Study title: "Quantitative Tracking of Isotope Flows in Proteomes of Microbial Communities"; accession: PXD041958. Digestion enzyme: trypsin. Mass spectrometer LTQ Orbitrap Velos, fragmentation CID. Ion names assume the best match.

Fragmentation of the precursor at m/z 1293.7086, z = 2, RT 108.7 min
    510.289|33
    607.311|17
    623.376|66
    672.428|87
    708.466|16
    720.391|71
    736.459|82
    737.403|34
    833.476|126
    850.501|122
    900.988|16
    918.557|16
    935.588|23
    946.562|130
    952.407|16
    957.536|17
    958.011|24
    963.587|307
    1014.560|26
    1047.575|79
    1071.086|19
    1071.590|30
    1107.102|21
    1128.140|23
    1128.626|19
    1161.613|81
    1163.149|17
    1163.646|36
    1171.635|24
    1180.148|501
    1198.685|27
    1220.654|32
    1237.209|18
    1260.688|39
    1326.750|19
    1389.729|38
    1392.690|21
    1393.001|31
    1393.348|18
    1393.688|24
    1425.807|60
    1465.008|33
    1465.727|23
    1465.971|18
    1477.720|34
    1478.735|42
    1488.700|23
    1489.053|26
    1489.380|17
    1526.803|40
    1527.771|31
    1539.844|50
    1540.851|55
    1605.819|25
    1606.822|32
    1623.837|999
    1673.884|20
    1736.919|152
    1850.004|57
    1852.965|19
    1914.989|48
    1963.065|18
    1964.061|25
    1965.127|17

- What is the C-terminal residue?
  Lysine [K].

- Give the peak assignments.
  510.289,int PGLEI
607.311,b6-NH3
623.376,int PGLEIL
672.428,y6
720.391,b7-NH3
833.476,b8-NH3
850.501,b8
935.588,a9
946.562,b9-NH3
958.011,b17(2+)
963.587,b9
1014.560,b18(2+)
1047.575,y9
1071.086,b19(2+)
1071.590,b19(2+)+i
1161.613,y10
1163.149,b21(2+)
1163.646,b21(2+)+i
1171.635,y21-NH3(2+)
1180.148,y21(2+)
1220.654,b22(2+)
1260.688,y11
1326.750,b12
1389.729,y12
1425.807,b13
1526.803,y13
1539.844,b14
1540.851,b14+i
1605.819,y14-H2O
1606.822,y14-NH3
1623.837,y14
1736.919,y15
1850.004,y16
1914.989,b17
1963.065,y17
1964.061,y17+i

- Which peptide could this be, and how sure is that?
  NIPGLEILLPHQ[Deamidated]VNPYDLLIADK
Probability: 95%

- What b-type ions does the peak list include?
  b8, b9, b12, b13, b14, b17, b18, b19, b21 and b22.

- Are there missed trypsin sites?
  Zero missed sites.

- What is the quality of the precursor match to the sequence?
  Calculated m/z 1293.7125 implies an error of -3.0 ppm.